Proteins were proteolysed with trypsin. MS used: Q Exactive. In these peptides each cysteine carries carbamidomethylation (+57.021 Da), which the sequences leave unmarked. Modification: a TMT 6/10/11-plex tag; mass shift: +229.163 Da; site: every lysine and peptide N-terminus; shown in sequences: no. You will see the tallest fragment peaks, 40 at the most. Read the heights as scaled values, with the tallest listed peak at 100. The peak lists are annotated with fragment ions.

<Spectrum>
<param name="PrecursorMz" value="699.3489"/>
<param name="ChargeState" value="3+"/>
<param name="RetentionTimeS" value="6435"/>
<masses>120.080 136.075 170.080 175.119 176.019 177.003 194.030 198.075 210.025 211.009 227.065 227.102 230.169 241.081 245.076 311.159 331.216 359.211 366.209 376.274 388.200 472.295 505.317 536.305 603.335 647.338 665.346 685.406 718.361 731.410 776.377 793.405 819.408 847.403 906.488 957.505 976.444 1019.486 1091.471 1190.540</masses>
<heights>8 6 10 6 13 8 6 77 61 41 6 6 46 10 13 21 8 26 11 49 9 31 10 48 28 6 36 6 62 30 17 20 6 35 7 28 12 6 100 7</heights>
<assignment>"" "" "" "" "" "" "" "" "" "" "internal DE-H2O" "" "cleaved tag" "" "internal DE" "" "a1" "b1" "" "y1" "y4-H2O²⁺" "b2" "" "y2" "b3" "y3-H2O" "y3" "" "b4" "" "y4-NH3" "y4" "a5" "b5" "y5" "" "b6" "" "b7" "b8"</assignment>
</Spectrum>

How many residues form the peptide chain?
The peptide is 13 residues long.

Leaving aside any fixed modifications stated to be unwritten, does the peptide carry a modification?
No reportable modification.

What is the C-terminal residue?
Lysine, written K.

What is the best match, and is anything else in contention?
1. ELMDEEDVLQECK 0.99

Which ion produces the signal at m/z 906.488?
m/z: 906.488 | Ion: y5 | Description: the last 5 residues (LQECK), charge 1+